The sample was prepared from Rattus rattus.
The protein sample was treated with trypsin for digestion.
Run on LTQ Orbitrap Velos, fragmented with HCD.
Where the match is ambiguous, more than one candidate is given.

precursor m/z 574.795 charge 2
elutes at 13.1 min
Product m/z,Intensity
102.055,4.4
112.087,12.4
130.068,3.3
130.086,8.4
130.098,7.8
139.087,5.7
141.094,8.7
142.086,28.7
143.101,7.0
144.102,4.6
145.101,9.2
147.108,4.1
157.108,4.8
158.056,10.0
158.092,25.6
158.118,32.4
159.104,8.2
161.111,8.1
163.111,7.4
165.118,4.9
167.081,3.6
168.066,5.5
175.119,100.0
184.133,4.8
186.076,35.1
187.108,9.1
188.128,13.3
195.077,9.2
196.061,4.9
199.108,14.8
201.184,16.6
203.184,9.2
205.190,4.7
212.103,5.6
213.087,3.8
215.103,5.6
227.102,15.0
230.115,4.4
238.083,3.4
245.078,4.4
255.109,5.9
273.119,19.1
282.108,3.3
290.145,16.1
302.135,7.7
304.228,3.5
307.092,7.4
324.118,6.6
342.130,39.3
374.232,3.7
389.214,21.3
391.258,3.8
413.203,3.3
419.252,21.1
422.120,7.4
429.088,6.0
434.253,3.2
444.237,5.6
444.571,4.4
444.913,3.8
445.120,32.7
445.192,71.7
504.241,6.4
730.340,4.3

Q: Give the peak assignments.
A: y1 +R (175.119) | y2 +D (290.145) | y3 +V (389.214) | y4 +D (504.241) | y6 +PE (730.340) | b1 +[iTRAQ8plex]-N (419.252) | y1-H2O (157.108) | y1-NH3 (158.092) | y2-NH3 (273.119) | a1 (391.258) | int(PED-H2O) (324.118) | int(PED) (342.130) | imm E (102.055) | imm R-NH3 (112.087)

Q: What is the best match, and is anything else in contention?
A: [iTRAQ8plex]-NPEDVDR (prob. 0.99)

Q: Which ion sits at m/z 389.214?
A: The ion at m/z 389.214 is y3, corresponding to the last 3 residues (VDR), charge 1+.

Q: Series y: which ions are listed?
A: y1, y2, y3, y4 and y6.

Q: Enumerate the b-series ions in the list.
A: b1.